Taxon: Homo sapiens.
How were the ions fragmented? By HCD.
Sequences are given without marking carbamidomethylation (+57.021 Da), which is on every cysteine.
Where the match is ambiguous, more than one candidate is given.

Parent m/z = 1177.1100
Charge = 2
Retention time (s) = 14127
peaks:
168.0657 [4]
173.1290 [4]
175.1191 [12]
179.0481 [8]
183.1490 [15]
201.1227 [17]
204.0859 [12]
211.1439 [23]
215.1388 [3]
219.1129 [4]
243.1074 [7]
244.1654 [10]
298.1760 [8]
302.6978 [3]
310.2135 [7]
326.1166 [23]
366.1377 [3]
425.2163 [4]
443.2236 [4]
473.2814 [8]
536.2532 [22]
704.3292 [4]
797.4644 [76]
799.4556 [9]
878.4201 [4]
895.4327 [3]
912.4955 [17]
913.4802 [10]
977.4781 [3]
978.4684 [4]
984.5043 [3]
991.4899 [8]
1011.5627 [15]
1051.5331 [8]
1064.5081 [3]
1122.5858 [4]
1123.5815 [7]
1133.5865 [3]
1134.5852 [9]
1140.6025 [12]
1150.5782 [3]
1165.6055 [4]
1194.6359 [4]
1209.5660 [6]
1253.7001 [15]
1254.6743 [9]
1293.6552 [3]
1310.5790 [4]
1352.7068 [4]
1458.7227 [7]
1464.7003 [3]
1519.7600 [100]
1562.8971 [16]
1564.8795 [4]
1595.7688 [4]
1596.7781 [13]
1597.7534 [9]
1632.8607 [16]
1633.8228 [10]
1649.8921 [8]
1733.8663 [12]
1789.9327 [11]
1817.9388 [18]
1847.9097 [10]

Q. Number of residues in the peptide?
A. 20 residues in total.

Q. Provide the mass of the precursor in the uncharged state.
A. (m/z − 1.00728) × 2 = 2352.205 Da.

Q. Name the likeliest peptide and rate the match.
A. {"AFSSLNTLPEELRPYVPLFC": "strong"}

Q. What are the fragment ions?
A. 179.0481 is y1 | 326.1166 is y2 | 536.2532 is y4 | 895.4327 is y7 | 1051.5331 is y8 | 1293.6552 is y10 | 1519.7600 is y12 | 1632.8607 is y13 | 1733.8663 is y14 | 1847.9097 is y15 | 219.1129 is b2 | 1817.9388 is b16 | 704.3292 is b7-NH3 | 913.4802 is b9-H2O | 1789.9327 is a16 | 310.2135 is int VPL

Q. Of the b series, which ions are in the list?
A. b2 and b16.

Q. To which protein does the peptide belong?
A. Presequence protease, mitochondrial (PITRM1, Q5JRX3), residues 600 to 619.